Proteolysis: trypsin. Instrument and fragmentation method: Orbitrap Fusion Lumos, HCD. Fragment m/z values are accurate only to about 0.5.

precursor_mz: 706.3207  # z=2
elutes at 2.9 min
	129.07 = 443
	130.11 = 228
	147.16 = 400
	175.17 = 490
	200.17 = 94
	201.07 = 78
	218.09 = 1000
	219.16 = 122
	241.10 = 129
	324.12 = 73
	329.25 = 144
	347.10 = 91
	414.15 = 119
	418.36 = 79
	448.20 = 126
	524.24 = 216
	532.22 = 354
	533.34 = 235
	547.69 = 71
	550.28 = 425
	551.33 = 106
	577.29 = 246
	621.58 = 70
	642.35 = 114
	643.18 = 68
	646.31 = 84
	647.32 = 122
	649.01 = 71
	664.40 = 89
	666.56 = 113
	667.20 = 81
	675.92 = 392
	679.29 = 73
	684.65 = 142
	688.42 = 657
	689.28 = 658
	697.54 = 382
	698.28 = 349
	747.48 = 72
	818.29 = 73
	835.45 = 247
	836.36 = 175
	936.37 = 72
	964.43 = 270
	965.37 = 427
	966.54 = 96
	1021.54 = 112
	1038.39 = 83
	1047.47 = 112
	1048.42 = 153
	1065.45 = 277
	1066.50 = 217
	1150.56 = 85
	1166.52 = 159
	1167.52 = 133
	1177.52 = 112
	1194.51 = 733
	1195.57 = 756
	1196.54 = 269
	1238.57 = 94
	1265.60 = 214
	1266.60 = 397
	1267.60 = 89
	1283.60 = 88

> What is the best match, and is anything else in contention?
{"REQYEEETEAK": "almost certain, 99%"}

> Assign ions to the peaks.
a_1: 129.07
y_1: 147.16
y_2-H2O: 200.17
y_2: 218.09
y_3-H2O: 329.25
y_3: 347.10
b_3: 414.15
y_4: 448.20
b_4 or y_5: 577.29
b_5-NH3 or y_6-NH3: 689.28
prec-H2O 2+: 697.54
prec-NH3 2+: 698.28
y_7 or b_6: 835.45
a_7: 936.37
b_7: 964.43
b_8-H2O: 1047.47
b_8-NH3: 1048.42
b_8: 1065.45
b_8 iso1: 1066.50
a_9: 1166.52
b_9-NH3: 1177.52
b_9: 1194.51
y_10-NH3: 1238.57
b_10: 1265.60

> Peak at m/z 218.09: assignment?
At m/z 218.09 the ion is y_2, which denotes the last 2 residues (AK), charge 1+.

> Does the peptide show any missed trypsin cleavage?
Missed cleavage count: 1; located after R1.

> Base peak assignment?
Ion: y_2. m/z: 218.09. Corresponds to the last 2 residues (AK), charge 1+.

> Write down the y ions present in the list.
y1, y2, y3 and y4.